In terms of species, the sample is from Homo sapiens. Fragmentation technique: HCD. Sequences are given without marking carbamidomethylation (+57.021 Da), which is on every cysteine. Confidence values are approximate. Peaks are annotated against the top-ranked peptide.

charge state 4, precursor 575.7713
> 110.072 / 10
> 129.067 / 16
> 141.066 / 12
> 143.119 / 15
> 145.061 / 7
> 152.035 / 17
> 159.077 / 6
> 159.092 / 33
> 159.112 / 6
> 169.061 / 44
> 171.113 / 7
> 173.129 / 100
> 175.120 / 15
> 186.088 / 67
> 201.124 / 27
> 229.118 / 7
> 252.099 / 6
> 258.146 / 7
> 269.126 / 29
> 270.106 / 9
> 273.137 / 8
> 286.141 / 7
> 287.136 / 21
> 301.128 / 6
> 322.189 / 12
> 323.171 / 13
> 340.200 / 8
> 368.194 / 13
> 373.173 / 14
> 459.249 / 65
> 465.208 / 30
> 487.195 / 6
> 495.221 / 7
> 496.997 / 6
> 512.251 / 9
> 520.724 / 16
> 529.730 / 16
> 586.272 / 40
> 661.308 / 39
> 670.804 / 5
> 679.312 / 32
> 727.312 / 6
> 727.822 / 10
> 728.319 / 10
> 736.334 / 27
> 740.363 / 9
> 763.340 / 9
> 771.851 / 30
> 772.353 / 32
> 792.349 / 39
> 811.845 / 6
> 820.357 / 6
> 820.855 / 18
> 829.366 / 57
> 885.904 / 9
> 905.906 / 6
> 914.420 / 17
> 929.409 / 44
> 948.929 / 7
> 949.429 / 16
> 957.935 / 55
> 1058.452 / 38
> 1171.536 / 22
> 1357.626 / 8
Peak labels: immonium H at 110.072; GL-CO internal at 143.119; SG internal at 145.061; immonium W at 159.092; b2-NH3 at 169.061; GL internal at 171.113; TV-CO internal at 173.129; y1 at 175.120; b2 at 186.088; TV internal at 201.124; LD internal at 229.118; SGL internal at 258.146; b3-H2O at 269.126; b3-NH3 at 270.106; GLD internal at 286.141; b3 at 287.136; y2 at 322.189; b4-H2O at 368.194; SGLD internal at 373.173; y3 at 459.249; y7++ at 465.208; DANW internal at 487.195; b6-H2O at 512.251; y8-H2O++ at 520.724; y8++ at 529.730; y9++ at 586.272; y5 at 661.308; y10-NH3++ at 670.804; y10++ at 679.312; y11-NH3++ at 727.822; y11-NH3++ isotope at 728.319; y11++ at 736.334; b8-H2O at 740.363; y12-NH3++ at 763.340; y12++ at 771.851; y12++ isotope at 772.353; y6 at 792.349; y13-H2O++ at 820.357; y13-NH3++ at 820.855; y13++ at 829.366; y14++ at 885.904; y15-NH3++ at 905.906; y15++ at 914.420; y7 at 929.409; y16-H2O++ at 948.929; y16-NH3++ at 949.429; y16++ at 957.935; y8 at 1058.452; y9 at 1171.536; y10 at 1357.626
Call: GQTVSGLDANWLEHMSDHFR (0.99)
PTMs: none; Elemental formula: C99H146N30O32S; Calculated mass: 2299.0440 Da; Explained intensity: 91%; Bond coverage: 17 of 19; Protein: Raftlin (RFTN1, Q14699); Protein's organism: Homo sapiens; Neutral mass: 2299.056 Da